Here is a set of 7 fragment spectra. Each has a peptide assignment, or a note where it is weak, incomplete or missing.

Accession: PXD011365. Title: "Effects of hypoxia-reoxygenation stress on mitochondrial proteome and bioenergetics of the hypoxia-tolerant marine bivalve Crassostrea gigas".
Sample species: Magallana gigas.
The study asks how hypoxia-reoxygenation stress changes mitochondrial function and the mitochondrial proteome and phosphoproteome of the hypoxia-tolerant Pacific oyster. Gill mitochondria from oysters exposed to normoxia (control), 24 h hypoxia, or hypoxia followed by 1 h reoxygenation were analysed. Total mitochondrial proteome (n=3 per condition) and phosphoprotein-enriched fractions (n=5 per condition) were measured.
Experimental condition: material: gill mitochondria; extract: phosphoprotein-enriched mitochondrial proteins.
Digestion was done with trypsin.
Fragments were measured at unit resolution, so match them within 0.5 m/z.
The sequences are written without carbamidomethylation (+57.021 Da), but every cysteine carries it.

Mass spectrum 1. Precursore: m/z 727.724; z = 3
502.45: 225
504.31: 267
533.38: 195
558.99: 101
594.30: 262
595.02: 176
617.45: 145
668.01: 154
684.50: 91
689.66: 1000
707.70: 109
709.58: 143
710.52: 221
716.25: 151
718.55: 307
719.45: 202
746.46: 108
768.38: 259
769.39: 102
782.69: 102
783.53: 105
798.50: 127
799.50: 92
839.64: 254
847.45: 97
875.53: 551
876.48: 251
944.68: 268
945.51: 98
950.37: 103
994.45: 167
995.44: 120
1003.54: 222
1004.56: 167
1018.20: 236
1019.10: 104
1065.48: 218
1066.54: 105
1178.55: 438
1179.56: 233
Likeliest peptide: N(+0.98)GNDRPLPEAIKEELPLFK (prob. 90%); alternatively NGN(+0.98)DRPLPEAIKEELPLFK (prob. 5%)
Too few site-determining ions to place the modification firmly.
Mods: deamidation on N1
Residues the ladder does not order: G2-L7, P8-E9, P16-L17
Marked peaks for the first candidate: 689.66 [y18+++]; 875.53 [y7+]; 1178.55 [b11+]; 718.55 [b13++]; 944.68 [b17++]; 504.31 [y4+]; 594.30 [y10++ or y15+++]; 768.38 [b7+]; 839.64 [b15++]; 876.48 [y7+ isotope]; 1018.20 [b18++]; 1179.56 [b11+ isotope]; 502.45 [y8++]; 1003.54 [y8+]; 1065.48 [b10+]; 533.38 [b10++]; 994.45 [b9+]; 1004.56 [y8+ isotope]; 617.45 [y5+]; 709.58 [b13-H2O++]; 995.44 [b9+ isotope]; 707.70 [y12++]; 746.46 [y6+]; 1066.54 [b10+ isotope]; 769.39 [b7+ isotope]; 558.99 [y9++]; 847.45 [b8-H2O+]

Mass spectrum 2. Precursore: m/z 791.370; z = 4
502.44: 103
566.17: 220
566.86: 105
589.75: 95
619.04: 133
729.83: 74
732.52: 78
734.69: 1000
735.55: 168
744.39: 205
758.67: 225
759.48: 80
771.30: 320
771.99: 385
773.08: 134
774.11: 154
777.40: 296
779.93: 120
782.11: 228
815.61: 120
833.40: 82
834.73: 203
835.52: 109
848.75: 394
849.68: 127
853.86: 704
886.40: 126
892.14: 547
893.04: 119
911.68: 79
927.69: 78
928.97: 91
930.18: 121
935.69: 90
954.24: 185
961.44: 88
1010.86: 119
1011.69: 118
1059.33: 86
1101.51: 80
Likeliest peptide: MGGGGEDGGDQPSYSAPAFSQRPQ(+0.98)VIGRPSR (prob. 30%); alternatively MGGGGEDGGDQPSYSAPAFSQ(+0.98)RPQVIGRPSR (prob. 30%); alternatively something else (prob. 40%)
Too few site-determining ions to place the modification firmly.
Marked peaks for the first candidate: 734.69 [y20+++]; 853.86 [y24+++]; 848.75 [y15++]; 954.24 [y27+++]; 961.44 [b11+]; 833.40 [b10+]; 1101.51 [y20++]

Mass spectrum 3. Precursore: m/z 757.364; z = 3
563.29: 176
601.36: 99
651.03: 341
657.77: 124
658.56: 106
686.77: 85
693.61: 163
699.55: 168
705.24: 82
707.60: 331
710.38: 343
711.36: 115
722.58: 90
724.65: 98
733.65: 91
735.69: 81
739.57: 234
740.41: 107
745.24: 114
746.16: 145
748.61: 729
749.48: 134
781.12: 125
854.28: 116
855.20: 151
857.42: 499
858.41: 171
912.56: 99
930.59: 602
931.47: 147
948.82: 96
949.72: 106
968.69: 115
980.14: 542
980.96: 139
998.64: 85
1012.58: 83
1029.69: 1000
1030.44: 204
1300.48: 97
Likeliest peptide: LVVVN(+0.98)GDRDSDEIFFDICR (prob. 60%); alternatively something else (prob. 40%)
Marked peaks: 1029.69 [y17++]; 930.59 [y15++]; 980.14 [y16++]; 857.42 [y6+]; 710.38 [y5+]; 651.03 [b12++]; 707.60 [b13++]; 563.29 [y4+]; 858.41 [y6+ isotope]; 781.12 [b14++]; 854.28 [b15++ or b8+]; 711.36 [y5+ isotope]; 968.69 [b17++]; 1300.48 [b12+]

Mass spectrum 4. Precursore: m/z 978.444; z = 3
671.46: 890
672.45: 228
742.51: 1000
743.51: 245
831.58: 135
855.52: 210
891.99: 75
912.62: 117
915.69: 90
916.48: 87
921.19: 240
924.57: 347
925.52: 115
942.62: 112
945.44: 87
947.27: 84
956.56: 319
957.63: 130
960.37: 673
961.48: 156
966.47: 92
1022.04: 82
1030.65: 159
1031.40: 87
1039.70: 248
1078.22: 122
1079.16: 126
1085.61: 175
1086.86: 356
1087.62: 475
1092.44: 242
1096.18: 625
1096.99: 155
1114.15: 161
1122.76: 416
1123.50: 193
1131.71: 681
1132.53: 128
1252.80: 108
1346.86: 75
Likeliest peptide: SSNECHVYDPQTNEWETIAPLNTAR as its M+1 isotope (prob. 85%); alternatively something else (prob. 15%)
Mods: only the fixed ones
Residues the ladder does not order: S1-D9, P10-E14, P20-R25
Marked peaks: 742.51 [y7+]; 671.46 [y6+]; 1131.71 [b19++]; 960.37 [b8-NH3+]; 1096.18 [b18++]; 924.57 [b15++]; 956.56 [y9+]; 1039.70 [b17++]; 743.51 [y7+ isotope]; 1092.44 [b9+]; 921.19 [y16++]; 672.45 [y6+ isotope]; 855.52 [y8+]; 1085.61 [y10+]; 1030.65 [b17-H2O++]; 961.48 [b8-NH3+ isotope]; 831.58 [b14++]; 957.63 [y9+ isotope]

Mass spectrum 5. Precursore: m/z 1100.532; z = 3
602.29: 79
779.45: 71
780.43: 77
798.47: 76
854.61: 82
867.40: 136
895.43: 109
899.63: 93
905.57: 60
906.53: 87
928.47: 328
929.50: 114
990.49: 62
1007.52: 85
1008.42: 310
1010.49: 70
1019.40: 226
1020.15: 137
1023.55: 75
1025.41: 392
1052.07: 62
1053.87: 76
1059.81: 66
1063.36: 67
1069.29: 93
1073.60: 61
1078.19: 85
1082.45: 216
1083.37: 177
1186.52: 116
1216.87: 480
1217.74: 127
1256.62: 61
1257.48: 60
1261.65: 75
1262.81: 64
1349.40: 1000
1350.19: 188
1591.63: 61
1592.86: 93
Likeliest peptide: DSSLAQPPAPPTVPEAM(+15.99)VEGPVSTEEFLQMK as its M+1 isotope (prob. 50%); alternatively DSSLAQPPAPPTVPEAMVEGPVSTEEFLQM(+15.99)K as its M+1 isotope (prob. 10%); alternatively something else (prob. 40%)
Too few site-determining ions to place the modification firmly.
Marked peaks for the first candidate: 1349.40 [y25++]; 1216.87 [y22++]; 1025.41 [y8+]; 1008.42 [y8-NH3+]; 1019.40 [y18++]; 867.40 [b9+]; 1069.29 [y19++]; 906.53 [y16++]; 1007.52 [y8-H2O+]; 602.29 [b6+]; 1261.65 [b13+]; 779.45 [b8-NH3+]; 1010.49 [y18-H2O++]; 1262.81 [b13+ isotope]

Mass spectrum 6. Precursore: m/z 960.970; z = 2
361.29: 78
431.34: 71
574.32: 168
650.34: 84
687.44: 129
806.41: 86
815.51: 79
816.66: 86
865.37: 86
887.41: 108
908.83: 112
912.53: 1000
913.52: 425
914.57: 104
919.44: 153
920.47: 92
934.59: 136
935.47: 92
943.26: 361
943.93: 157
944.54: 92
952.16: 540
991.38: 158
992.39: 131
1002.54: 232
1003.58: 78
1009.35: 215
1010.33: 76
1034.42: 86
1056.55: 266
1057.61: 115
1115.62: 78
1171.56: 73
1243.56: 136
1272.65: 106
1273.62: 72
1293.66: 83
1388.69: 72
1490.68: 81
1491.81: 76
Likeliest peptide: QYIEDTN(+0.98)GSPGALNVSVR (prob. 90%)
Mods: deamidation on N7
Residues the ladder does not order: Q1-D5, G8-S9, G11-A12, N14-V15, S16-R18
Marked peaks: 912.53 [y9+]; 952.16 [precursor-H2O++]; 913.52 [y9+ isotope]; 1056.55 [y11+]; 1009.35 [b9+]; 574.32 [y5+]; 991.38 [b9-H2O+]; 687.44 [y6+]; 1057.61 [y11+ isotope]; 1272.65 [y13+]; 865.37 [b7+]; 806.41 [y16-H2O++]; 815.51 [y8+]; 361.29 [y3+]; 1010.33 [b9+ isotope]; 1171.56 [y12+]; 1273.62 [y13+ isotope]

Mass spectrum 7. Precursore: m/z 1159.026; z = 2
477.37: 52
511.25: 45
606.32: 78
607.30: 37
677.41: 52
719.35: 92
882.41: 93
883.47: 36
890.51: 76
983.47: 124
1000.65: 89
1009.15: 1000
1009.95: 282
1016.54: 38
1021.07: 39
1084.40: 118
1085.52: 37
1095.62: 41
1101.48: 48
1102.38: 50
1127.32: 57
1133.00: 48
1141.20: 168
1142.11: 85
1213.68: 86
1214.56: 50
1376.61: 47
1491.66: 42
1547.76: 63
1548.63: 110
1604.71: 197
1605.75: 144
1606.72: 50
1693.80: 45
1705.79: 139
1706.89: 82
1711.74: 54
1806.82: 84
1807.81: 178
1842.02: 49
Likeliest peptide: N(+0.98)GQPITTGGNYETTYIEGASDK (prob. 95%)
Mods: deamidation on N1
Residues the ladder does not order: G2-Q3, P4-I5, G9-N10, G18-K22
Marked peaks: 1009.15 [y19++]; 1604.71 [y15+]; 1605.75 [y15+ isotope]; 1705.79 [y16+]; 983.47 [y9+]; 1084.40 [y10+]; 882.41 [y8+]; 719.35 [y7+]; 1213.68 [y11+]; 1806.82 [y17+]; 1706.89 [y16+ isotope]; 606.32 [y6+]; 1547.76 [y14+]; 1711.74 [b16+]; 477.37 [y5+]; 1214.56 [y11+ isotope]; 1101.48 [y21++]; 1376.61 [y12+]; 1693.80 [b16-H2O+]; 511.25 [b5+]; 1085.52 [y10+ isotope]; 883.47 [y8+ isotope]